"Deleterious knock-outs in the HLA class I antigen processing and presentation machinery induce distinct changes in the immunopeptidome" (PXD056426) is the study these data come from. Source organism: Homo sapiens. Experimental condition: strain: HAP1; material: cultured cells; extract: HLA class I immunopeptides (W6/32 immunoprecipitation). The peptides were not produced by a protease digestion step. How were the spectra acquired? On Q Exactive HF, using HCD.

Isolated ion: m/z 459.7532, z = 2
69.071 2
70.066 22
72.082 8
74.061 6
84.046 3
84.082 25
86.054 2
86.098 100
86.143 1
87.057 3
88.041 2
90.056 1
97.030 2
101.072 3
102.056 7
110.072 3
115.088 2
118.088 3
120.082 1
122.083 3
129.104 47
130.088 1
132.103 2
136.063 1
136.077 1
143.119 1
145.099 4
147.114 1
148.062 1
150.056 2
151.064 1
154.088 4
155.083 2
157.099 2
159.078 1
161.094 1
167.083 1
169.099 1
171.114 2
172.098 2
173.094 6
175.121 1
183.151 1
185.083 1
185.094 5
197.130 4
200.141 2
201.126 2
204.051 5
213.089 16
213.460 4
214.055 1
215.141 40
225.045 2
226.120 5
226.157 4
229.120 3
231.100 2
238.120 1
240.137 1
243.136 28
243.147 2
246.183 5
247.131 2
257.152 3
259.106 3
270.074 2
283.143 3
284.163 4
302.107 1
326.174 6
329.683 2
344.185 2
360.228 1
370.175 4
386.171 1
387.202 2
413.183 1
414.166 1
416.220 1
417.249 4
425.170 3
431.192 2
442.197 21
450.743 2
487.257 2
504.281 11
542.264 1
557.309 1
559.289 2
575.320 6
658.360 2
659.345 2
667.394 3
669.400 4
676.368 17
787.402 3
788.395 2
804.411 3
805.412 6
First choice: IETASGNKV
Conf.: confident, 99%
Modifications: none
Precursor mass error: +10.9 ppm
Source protein: Dynactin subunit 5 (DCTN5, Q9BTE1)
Protein's organism: Homo sapiens
Neutral mass: 917.492 Da
Stretches of unproven order: none
Annotation: imm V 72.08 | imm T 74.06 | imm E-H2O 84.05 | imm K-NH3 84.08 | imm L/I 86.10 | imm N 87.06 | imm E 102.06 | y1 118.09 | internal-TA-CO 145.10 | internal-TA-H2O 155.08 | internal-AS 159.08 | internal-TA 173.09 | internal-ET-H2O 213.09 | a2 215.14 | internal-ET 231.10 | b2 243.14 | internal-NK 243.15 | y2 246.18 | internal-SGN 259.11 | b3-H2O 326.17 | y7-H2O++ 329.68 | b3 344.19 | y3 360.23 | internal-SGNK 387.20 | y4 417.25 | parent-H2O++ 450.74 | y5-NH3 487.26 | y5 504.28 | y6-H2O 557.31 | y6 575.32 | y7-H2O 658.36 | y7-NH3 659.35 | y7 676.37 | y8-H2O 787.40 | y8-H2O isotope 788.40 | y8 805.41